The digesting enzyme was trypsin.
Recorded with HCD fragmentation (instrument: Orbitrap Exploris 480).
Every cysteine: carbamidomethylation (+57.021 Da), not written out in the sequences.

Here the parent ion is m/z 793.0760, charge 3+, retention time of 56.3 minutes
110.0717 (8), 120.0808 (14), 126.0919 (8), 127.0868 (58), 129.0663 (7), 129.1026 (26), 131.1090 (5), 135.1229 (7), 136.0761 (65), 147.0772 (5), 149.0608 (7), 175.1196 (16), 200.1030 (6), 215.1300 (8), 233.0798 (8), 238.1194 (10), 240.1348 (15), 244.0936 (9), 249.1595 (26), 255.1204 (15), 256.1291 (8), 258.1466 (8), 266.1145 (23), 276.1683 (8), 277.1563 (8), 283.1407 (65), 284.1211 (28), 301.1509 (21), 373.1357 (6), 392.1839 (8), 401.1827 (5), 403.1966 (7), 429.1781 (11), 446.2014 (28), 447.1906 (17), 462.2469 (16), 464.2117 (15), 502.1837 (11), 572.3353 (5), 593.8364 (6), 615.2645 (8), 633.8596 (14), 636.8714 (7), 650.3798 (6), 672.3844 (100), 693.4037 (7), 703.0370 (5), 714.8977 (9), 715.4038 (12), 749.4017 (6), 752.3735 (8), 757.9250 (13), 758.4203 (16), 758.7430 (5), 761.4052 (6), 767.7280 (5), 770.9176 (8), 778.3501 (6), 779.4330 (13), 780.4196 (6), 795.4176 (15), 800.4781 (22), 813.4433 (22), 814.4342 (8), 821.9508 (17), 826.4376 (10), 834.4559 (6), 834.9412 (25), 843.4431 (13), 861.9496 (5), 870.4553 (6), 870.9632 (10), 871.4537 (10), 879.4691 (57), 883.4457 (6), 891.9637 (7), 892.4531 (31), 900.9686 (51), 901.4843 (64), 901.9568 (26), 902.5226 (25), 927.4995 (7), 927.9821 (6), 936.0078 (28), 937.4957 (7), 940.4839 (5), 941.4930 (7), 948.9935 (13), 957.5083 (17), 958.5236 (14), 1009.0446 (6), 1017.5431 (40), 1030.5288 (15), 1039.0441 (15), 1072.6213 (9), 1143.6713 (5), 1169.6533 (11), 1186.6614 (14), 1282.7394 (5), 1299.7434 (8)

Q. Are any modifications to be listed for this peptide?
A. Yes; malonylation on K2.

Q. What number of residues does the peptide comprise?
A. Length: 18 residues.

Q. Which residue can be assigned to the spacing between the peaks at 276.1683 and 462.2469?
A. The interval measures 186.0786 and matches tryptophan (W), residue mass 186.0793.

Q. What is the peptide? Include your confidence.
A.
- EK[Malonyl]YIDQEELNKTKPIWTR - 99%

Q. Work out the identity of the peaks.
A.
  136.0761 Imm-Y
  175.1196 y1
  276.1683 y2
  373.1357 int(DQE)
  392.1839 int(YID)
  462.2469 y3
  502.1837 int(DQEE)
  572.3353 y9++
  672.3844 y5
  693.4037 y11++
  749.4017 y12-NH3++
  757.9250 y12++
  758.4203 y12++ iso1
  800.4781 y6
  813.4433 y13-NH3++
  821.9508 y13++
  870.4553 y14-H2O++
  870.9632 y14-NH3++
  879.4691 y14++
  901.9568 b14++
  927.4995 y15-NH3++
  936.0078 y15++
  1017.5431 y16++
  1143.6713 y9

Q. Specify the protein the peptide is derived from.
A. Heat shock protein HSP 90-alpha (Hsp90aa1, P07901), residues 283 to 300; the same sequence is also encoded elsewhere (other genes: 1).

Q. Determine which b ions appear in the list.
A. b14.

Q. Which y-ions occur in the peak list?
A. y1, y2, y3, y5, y6, y9, y11, y12, y13, y14, y15 and y16.